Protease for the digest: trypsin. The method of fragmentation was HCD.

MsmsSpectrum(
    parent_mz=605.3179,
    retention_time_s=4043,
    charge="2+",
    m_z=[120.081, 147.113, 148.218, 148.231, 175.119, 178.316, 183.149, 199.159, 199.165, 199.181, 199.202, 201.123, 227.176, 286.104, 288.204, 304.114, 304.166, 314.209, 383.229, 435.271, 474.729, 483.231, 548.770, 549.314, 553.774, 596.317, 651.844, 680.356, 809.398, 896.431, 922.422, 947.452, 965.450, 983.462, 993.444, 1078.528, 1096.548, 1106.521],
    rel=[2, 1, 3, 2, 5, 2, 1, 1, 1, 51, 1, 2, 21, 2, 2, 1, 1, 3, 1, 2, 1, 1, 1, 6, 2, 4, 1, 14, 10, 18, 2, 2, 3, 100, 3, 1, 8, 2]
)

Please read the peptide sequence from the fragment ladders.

With a charge of 2+, the precursor at m/z 605.3179 amounts to 1208.621 Da as a neutral molecule.

y ladder, read from the C-terminal end, beginning with water plus a proton (19.018):
y1 175.119: +156.101 = R
y2 288.204: +113.085 = L/I
y3 435.271: +147.067 = F
y4 549.314: +114.043 = N
y5 680.356: +131.042 = M
y6 809.398: +129.042 = E
y7 896.431: +87.033 = S
y8 983.462: +87.031 = S
y9 1096.548: +113.086 = L/I
Mass difference, last y ion to MH+: 113.08 = L/I

The b-ion series, read from the N-terminus, with a start of 1.007 (one proton):
b2 227.176: +226.169 = tentatively L/I + L/I
b3 314.209: +87.033 = S

Result: LLSSEMNFLR, 1208.622 Da (calculated). These steps cannot tell L from I.

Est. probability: 99%
Ion assignments: 983.462: y8, 199.181: a2, 227.176: b2, 896.431: y7, 680.356: y5, 809.398: y6, 1096.548: y9, 549.314: y4, 175.119: y1, 596.317: prec-H2O(2+), 965.450: y8-H2O, 314.209: b3, 435.271: y3, 120.081: imm(F), 286.104: SSE-H2O internal, 288.204: y2, 201.123: LS internal, 483.231: y8-H2O(2+), 1078.528: y9-H2O, 383.229: b4-H2O, 304.114: SSE internal